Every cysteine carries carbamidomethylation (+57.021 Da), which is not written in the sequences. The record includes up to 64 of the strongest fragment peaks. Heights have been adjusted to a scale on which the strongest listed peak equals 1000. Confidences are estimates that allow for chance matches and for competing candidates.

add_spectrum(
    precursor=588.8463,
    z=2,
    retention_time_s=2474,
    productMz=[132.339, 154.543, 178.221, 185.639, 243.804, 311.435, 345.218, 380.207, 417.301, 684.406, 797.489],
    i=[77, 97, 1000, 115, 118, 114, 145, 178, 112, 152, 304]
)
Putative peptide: K[+114.0429]HIGPLLER 90%
PTMs: a diglycine remnant of ubiquitin on K1
Chemical formula: C52H89N17O14
Monoisotopic mass: 1175.6775 Da
Share of listed intensity explained: 26%
Bonds covered: 2 of 8
Protein: Dynein axonemal assembly factor 5 (DNAAF5, Q86Y56)
Location: 561-569
Order not fixed by the main ion series: K1-H2, G4-R9
Matched peaks:
m/z 684.406: y6
m/z 797.489: y7
m/z 380.207: b2

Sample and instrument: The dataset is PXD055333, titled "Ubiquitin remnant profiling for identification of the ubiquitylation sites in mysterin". The origin of the sample is Homo sapiens. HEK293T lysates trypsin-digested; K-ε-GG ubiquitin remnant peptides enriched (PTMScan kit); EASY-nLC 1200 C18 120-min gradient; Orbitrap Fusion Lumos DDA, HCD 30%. The sample: strain: HEK293T; material: cells; genotype: mysterin RING finger and ATPase mutant (H4014N/K2426A/K2775A) overexpression; extract: K-ε-GG ubiquitin remnant peptide enrichment. Enzyme used for proteolysis: trypsin. Mass spectrometer Orbitrap Fusion Lumos, fragmentation HCD.